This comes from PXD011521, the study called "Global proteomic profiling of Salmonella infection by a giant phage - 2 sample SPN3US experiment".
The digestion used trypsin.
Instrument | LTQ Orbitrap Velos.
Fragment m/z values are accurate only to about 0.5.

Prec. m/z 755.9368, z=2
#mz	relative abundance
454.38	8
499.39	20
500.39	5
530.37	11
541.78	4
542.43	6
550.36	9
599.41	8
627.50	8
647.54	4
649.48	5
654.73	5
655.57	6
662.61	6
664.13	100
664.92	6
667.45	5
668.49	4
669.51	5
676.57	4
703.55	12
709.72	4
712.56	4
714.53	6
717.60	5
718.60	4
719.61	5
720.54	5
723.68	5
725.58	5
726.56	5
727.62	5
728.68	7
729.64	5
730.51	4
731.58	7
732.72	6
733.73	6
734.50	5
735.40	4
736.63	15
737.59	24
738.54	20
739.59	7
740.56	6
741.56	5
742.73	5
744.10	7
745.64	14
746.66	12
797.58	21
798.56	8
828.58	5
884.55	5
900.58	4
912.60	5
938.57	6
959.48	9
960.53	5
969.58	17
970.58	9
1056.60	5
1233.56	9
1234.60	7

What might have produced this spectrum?
ALPFIGDGLKPVQR (0.99)

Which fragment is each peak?
499.39	y4
500.39	y4 iso1
542.43	b5
599.41	b6
627.50	y5
664.13	y12 2+
714.53	b7
720.54	y13 2+
740.56	y6
797.58	y7
798.56	y7 iso1
884.55	b9
912.60	y8
969.58	y9
970.58	y9 iso1